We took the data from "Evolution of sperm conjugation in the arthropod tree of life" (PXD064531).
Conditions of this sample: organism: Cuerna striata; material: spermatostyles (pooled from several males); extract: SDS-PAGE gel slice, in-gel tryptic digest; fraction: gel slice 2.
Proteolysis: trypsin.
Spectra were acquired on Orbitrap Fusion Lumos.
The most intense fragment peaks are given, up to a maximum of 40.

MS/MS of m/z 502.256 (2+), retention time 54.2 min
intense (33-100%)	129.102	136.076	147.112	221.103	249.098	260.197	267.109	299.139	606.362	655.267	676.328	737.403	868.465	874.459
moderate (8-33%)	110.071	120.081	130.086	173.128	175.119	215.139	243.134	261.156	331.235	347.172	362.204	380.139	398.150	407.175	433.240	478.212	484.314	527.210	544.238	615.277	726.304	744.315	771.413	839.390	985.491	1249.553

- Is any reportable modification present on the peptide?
  The answer is no.

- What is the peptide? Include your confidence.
  EHMFQALK - secure, 99%

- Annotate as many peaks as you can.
  imm H (110.071) | imm F (120.081) | y1-H2O (129.102) | y1-NH3 (130.086) | y1 (147.112) | b2-H2O (249.098) | y2 (260.197) | b2 (267.109) | y3 (331.235) | int(FQA) (347.172) | b3-H2O (380.139) | b3 (398.150) | int(MFQ) (407.175) | int(MFQA) (478.212) | b4-H2O (527.210) | int(HMFQ) (544.238) | y5 (606.362) | b5-H2O (655.267) | b6-H2O (726.304) | y6 (737.403) | b6 (744.315) | b7-H2O (839.390) | y7 (874.459)

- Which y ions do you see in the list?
  y1, y2, y3, y5, y6 and y7.